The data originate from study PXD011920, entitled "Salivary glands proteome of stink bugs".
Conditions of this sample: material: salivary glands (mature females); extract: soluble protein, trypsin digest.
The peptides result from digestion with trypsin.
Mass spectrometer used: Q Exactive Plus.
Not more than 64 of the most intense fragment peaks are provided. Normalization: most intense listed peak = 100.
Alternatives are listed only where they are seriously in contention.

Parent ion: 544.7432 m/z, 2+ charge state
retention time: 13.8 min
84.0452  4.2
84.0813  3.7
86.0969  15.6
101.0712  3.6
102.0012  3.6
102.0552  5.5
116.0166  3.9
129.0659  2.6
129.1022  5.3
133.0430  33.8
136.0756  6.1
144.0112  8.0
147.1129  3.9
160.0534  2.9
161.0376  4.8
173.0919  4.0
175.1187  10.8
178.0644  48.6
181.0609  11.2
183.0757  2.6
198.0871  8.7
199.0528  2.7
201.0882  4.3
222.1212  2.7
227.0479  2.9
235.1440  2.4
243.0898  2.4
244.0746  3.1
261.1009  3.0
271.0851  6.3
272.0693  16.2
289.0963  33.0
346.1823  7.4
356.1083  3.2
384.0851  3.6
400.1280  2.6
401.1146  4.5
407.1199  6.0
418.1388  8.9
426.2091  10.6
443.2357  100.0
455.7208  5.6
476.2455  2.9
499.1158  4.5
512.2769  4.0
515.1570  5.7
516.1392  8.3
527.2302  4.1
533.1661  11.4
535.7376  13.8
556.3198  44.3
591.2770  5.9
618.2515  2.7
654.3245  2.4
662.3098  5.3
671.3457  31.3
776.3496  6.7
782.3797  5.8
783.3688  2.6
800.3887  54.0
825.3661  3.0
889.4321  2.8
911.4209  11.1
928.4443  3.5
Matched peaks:
  443.2357 y4
  800.3887 y7
  556.3198 y5
  133.0430 a1
  289.0963 b2
  671.3457 y6
  272.0693 b2-NH3
  86.0969 immonium L/I
  535.7376 precursor-H2O++
  533.1661 b4
  911.4209 y8-NH3
  175.1187 y1
  426.2091 y4-NH3
  418.1388 b3
  516.1392 b4-NH3
  346.1823 y3
  271.0851 b2-H2O
  782.3797 y7-H2O
  515.1570 b4-H2O
  455.7208 y8-H2O++
  102.0552 immonium E
  401.1146 b3-NH3
  84.0452 immonium E-H2O
  101.0712 immonium Q
  928.4443 y8
  261.1009 a2
  222.1212 y4++
  400.1280 b3-H2O
  783.3688 y7-NH3
  654.3245 y6-NH3
Candidate: C[+57.0215]QEDLPGNR - 0.99
Modified residues: carbamidomethylation on C1 | Molecular formula: C42H69N15O17S | Calculated mass: 1087.4717 Da | Mass error: +0.2 ppm | Share of listed intensity explained: 71% | Backbone bonds with an ion: 7 of 8 | Observed mass: 1087.472 Da | Stretches of unproven order: G7-N8